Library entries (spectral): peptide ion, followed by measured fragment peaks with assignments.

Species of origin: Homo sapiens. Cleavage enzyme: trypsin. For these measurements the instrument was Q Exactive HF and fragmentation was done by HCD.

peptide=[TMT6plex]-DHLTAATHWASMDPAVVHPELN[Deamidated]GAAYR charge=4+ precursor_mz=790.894
110.072 100 imm H
120.081 4
136.076 9 imm Y
158.092 3 y1-17
159.092 12 imm W
169.097 11 int PA
175.119 12 y1
199.108 5 int PE-28
227.103 8 int PE
230.170 14 cleaved tag
230.177 8
235.119 4 int HP
237.135 5 int VH
268.166 10 int PAV
284.124 4 int DPA
296.151 3 int HW-28
321.156 5 y2-17
324.146 3 int HW
339.692 8 b4-18^2+
345.197 9 b1
348.697 6 b4^2+
367.234 3 int PAVV
375.211 7 b5-18^2+
376.275 4
384.216 5 b5^2+
384.297 8
419.735 5 b6^2+
433.298 4
461.253 9 b7-18^2+
482.256 16 b2
524.791 6
529.783 7 b8-18^2+
537.278 54 y5
555.771 5 y10-18^2+
595.341 11 b3
597.408 4
617.831 4
631.828 6 b9^2+
652.305 17 y6
667.346 11 b10^2+
678.378 3 b4-18
696.388 8 b4
701.857 6 b11-18^2+
710.862 5 b11^2+
716.429 7
729.378 4
760.874 3
765.388 12 y7
767.425 12 b5
769.760 6
801.498 7
824.891 4 b13-18^2+
833.896 22 b13^2+
838.462 16 b6
894.432 6 y8
895.484 5
917.942 5 b15^2+
921.500 20 b7-18
939.510 14 b7
973.519 3
991.485 44 y9
1076.571 5 b8
1128.544 10 y10
1227.612 5 y11
Confidence in the match: 99%

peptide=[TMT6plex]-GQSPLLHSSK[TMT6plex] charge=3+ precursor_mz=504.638
110.072 100 imm H
111.069 1
138.066 1
152.082 2
156.077 2
166.061 4
173.150 1
175.119 2
176.160 2
178.134 1
179.093 3
180.077 2
183.149 2 int PL-28
186.153 1
188.160 2
197.104 2 int HS-28
207.088 2 int HS-18
209.062 1
211.144 2 int PL
223.155 3 y2-18^2+
225.098 7 int HS
230.170 29 cleaved tag
230.176 2
234.124 3
237.647 3
242.640 3
248.181 5
251.150 6 int LH
251.645 2
286.174 3
287.192 7 b1
291.166 1
300.171 2
304.218 2
326.684 1
335.198 8 y4-18^2+
344.203 6 y4^2+
376.276 16 y1
387.255 6 a2
415.250 23 b2
445.297 2 y2-18
463.308 30 y2
472.272 2
474.288 15 a3
484.272 22 b3-18
502.282 69 b3
502.317 1
520.328 1
532.330 5 y3-18
537.335 9
550.340 66 y3
560.325 7
569.325 4
571.341 3 a4
581.325 5 b4-18
599.335 5 b4
669.389 5 y4-18
684.424 40 a5
687.399 16 y4
711.441 1
712.419 51 b5
797.508 12 a6
800.483 3 y5
825.503 14 b6
Confidence in the match: 99%